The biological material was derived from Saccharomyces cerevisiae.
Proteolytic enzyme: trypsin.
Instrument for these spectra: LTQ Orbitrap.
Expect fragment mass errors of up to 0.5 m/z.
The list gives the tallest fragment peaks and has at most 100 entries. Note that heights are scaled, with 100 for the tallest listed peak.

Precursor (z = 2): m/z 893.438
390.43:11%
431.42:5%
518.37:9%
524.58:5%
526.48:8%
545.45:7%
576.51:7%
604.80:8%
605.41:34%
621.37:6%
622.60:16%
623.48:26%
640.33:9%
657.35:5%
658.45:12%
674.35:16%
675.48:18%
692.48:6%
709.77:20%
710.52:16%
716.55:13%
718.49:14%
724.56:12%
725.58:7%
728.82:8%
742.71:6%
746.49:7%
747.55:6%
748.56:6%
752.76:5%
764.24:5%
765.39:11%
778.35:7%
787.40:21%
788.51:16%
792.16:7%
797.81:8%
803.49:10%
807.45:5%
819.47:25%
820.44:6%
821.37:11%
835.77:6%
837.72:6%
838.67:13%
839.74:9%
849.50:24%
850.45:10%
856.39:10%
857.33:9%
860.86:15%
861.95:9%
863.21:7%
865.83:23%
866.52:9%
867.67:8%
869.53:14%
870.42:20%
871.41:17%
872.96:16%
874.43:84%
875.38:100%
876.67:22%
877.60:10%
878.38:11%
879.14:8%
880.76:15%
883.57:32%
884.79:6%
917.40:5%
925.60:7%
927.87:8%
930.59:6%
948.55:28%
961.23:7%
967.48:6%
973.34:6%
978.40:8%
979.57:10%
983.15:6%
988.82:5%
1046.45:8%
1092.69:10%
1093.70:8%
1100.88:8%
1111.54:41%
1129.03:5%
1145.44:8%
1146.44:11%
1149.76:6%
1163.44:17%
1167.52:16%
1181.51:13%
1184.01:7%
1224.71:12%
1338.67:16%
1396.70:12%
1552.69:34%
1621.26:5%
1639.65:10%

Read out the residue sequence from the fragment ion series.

Precursor m/z 893.438 at 2+ works out to 1784.861 Da neutral mass.

For the y series, read from the C-terminus and start from water plus a proton (19.018):
y? 518.37: +499.35 = a gap (residues unknown)
y? 605.41: +87.04 = S
y? 718.49: +113.08 = L/I
y? 819.47: +100.98 = T
y? 948.55: +129.08 = E
y? 1111.54: +162.99 = Y
y? 1224.71: +113.17 = L/I
y? 1338.67: +113.96 = N
End of the y ladder to MH+: 447.20 = a gap (residues unknown)

The b series is read from the N-terminus and starts from a proton (1.007):
b? 967.48: +966.47 = a gap (residues unknown)
b? 1181.51: +214.03 = a gap that could be D + V, or L/I + T
b? 1396.70: +215.19 = a gap that could be K/Q + S, or N + T
b? 1552.69: +155.99 = a gap that could be R, or G + V
b? 1639.65: +86.96 = S
The whole peptide (MH+ - H2O) lies 128.21 above the last b ion, matching K/Q

b 1396.70 plus y 518.37 differs from the neutral mass plus two protons by 128.19 = K/Q

Sequence with mass gaps: [447.20 Da]NLYETLS(K/Q)[155.99 Da]S(K/Q). L is written for L/I.

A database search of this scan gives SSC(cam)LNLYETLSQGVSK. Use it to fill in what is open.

447.20 = SSC(cam)L (calculated 447.179)
155.99 = GV (calculated 156.090)
The peptide's calculated mass is 1784.861 Da.

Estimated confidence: 99%
Identified fragments: 1111.54 is y10 | 1552.69 is b14 | 605.41 is y6 | 948.55 is y9 | 819.47 is y8 | 1338.67 is y12 | 718.49 is y7 | 1181.51 is b10 | 1396.70 is b12 | 1224.71 is y11 | 821.37 is b7-NH3 | 1639.65 is b15 | 518.37 is y5 | 930.59 is y9-H2O | 967.48 is b8 | 657.35 is b6-H2O